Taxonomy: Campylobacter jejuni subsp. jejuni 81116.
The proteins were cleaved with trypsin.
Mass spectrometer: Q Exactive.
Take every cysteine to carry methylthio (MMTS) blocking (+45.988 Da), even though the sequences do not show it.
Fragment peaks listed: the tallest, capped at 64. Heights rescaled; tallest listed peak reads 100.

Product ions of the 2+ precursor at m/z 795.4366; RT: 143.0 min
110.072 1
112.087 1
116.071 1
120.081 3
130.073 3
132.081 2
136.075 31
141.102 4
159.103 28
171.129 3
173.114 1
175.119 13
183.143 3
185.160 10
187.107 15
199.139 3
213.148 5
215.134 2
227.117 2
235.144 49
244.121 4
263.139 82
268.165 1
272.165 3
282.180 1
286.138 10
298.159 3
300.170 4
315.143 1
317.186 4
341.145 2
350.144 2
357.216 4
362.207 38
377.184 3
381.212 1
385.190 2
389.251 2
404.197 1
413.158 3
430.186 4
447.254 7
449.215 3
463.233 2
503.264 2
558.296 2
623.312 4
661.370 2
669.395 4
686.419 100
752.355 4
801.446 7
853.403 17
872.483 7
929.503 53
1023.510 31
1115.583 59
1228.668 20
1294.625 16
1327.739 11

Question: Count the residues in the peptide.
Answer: The peptide has 14 residues.

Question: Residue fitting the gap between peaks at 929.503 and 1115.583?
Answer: Difference 186.080, in line with tryptophan (W) (residue mass 186.079).

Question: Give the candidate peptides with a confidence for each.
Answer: YVVIWGADPLSTLR
Match confidence: very strong
Could also be: none close

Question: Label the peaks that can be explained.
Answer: 175.119 [y1]; 389.251 [y3]; 686.419 [y6]; 801.446 [y7]; 872.483 [y8]; 929.503 [y9]; 1115.583 [y10]; 558.296 [y10^2]; 1228.668 [y11]; 1327.739 [y12]; 263.139 [b2]; 362.207 [b3]; 661.370 [b5]; 669.395 [y6-NH3]; 235.144 [a2]; 300.170 [int(IW)]; 315.143 [int(WGA)]; 341.145 [int(GADP)]; 112.087 [immonium R-NH3]; 136.075 [immonium Y]